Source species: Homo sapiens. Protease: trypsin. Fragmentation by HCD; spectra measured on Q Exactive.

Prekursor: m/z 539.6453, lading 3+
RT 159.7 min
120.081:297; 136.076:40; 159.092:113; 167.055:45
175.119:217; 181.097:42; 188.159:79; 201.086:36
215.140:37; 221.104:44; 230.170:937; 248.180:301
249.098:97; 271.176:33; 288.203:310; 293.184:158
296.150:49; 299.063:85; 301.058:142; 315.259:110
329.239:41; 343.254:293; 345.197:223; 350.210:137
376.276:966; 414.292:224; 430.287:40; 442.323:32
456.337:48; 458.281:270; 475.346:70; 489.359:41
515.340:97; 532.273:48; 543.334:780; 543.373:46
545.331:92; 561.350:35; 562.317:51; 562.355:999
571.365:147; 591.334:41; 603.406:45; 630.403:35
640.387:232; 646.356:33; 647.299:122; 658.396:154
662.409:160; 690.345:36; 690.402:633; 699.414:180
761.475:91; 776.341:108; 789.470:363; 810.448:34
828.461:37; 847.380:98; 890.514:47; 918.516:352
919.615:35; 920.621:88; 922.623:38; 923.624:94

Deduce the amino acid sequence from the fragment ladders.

Taking the precursor at m/z 539.6453 with its charge of 3+, we get a neutral mass of 1615.914 Da.

Here is the y series, read from the C-terminus and starting from water plus a proton (19.018):
y1 376.276: +357.258 = K(+229.16)
y2 562.355: +186.079 = W
y3 699.414: +137.059 = H
y4 828.461: +129.047 = E
MH+ - last y ion: 788.46 = a gap, left open

b ions, from the N-terminus, starting at a proton (1.007):
b1 343.254: +342.247 = L/I with the terminal +229.16
b2 414.292: +71.038 = A
b3 543.334: +129.042 = maybe E
b4 690.402: +147.068 = F
b5 789.470: +99.068 = V
b6 918.516: +129.046 = E
From the last b ion to the whole peptide (MH+, less water): 680.39 = a gap, left open

Sequence with mass gaps: (tmt)-LA<129.042>FVEHWK(tmt). Mass does not tell L from I, so L stands for either.

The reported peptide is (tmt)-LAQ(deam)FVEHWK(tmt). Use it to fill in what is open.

Gap 129.042 -> Q(deam) (129.043)
Its calculated mass is 1615.913 Da, and the precursor gives 1615.914.

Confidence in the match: near certain, 99%
Annotated peaks: 562.355 y2 | 376.276 y1 | 230.170 intact tag | 543.334 b3 | 690.402 b4 | 789.470 b5 | 918.516 b6 | 120.081 imm. F | 343.254 b1 | 414.292 b2 | 699.414 y3 | 662.409 a4 | 350.210 y3²⁺ | 159.092 imm. W | 315.259 a1 | 515.340 a3 | 545.331 y2-NH3 | 761.475 a5 | 890.514 a6 | 828.461 y4 | 201.086 int AQ(deam) | 810.448 y4-H2O